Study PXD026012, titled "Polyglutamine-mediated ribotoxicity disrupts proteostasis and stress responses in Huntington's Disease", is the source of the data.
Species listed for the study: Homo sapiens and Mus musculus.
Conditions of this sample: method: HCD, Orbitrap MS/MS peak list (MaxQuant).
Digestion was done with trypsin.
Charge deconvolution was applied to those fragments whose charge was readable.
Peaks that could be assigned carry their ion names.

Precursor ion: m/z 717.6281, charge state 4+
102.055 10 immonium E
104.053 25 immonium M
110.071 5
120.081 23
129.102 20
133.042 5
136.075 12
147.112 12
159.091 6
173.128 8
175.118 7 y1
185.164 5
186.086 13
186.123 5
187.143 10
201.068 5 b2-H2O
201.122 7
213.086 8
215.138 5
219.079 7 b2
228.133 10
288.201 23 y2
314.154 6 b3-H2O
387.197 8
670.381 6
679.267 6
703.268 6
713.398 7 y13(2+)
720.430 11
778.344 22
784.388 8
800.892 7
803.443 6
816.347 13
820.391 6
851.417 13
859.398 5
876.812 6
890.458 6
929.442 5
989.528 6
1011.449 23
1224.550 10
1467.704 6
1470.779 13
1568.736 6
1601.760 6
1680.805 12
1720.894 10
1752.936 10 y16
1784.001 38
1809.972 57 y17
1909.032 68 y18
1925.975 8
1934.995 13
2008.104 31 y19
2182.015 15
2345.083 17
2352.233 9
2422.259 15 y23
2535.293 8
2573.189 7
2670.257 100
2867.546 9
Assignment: MSINAEDVVVGDLVEVKGGDRIPADLR
Confidence in the match: fairly high
Also possible: none in contention
Bond coverage: 9 of 26
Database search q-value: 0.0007
Residues whose order the peaks leave open: M1-S2, I3-N4, A5-V8, D12-V14, E15-D25